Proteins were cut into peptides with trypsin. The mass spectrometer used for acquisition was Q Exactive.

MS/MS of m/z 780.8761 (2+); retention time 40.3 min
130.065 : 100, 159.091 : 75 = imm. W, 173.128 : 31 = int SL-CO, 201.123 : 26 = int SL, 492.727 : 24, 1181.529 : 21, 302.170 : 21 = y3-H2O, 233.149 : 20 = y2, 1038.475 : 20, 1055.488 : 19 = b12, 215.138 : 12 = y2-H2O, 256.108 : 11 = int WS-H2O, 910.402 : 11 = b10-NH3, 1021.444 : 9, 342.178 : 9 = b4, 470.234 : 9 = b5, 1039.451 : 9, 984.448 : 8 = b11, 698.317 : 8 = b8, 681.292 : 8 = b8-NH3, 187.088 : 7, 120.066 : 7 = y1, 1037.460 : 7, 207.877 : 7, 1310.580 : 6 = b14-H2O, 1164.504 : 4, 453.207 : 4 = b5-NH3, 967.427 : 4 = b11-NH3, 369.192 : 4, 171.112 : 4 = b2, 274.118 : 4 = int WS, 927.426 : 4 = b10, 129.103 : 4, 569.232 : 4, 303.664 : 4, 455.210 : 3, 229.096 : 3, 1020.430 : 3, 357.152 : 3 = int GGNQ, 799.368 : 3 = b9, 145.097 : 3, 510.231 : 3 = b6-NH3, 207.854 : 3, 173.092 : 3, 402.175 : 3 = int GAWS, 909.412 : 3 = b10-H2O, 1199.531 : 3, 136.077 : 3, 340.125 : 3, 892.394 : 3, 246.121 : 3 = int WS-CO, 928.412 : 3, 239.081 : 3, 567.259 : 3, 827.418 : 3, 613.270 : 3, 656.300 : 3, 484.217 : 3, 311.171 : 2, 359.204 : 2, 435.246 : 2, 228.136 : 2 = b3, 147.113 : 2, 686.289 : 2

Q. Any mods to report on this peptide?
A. Modifications to report: none.

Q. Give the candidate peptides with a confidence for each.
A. IGGNQGGNTQGAWSLT
Probability: 99%

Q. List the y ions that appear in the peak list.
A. y1 and y2.

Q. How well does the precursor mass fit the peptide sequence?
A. Calculated m/z 780.8737 implies an error of +3.1 ppm.

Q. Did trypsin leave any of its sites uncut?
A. Zero missed sites.